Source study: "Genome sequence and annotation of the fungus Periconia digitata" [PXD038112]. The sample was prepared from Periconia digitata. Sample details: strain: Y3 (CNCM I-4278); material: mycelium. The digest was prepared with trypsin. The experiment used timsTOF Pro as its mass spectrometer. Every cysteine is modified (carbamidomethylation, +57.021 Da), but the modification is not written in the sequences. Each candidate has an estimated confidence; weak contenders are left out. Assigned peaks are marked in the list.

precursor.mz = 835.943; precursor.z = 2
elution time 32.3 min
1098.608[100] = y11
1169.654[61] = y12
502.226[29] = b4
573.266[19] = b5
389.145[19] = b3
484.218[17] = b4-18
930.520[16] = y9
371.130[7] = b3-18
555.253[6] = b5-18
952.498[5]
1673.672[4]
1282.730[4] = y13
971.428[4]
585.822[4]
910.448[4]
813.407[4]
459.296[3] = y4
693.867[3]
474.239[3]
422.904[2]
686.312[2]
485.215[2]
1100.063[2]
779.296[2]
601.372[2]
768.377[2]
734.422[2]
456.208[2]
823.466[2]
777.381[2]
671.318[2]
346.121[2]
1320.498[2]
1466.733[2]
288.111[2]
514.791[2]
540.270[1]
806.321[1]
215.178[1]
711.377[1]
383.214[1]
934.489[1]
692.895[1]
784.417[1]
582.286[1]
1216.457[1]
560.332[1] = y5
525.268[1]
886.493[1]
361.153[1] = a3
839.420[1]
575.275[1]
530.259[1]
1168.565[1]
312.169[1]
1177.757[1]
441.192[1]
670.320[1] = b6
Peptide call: (ac)-MNTIAPAPTTATQAIK (prob. 0.90)
Modifications: acetylation on the N-terminus | Theoretical neutral mass: 1669.8709 Da | Bonds covered: 7 of 15 | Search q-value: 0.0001 | From protein: Uncharacterized protein (PDIGIT_LOCUS4897, A0A9W4XH93) | Position in protein: 1-16 | Organism: Periconia digitata | Measured neutral mass: 1669.871 Da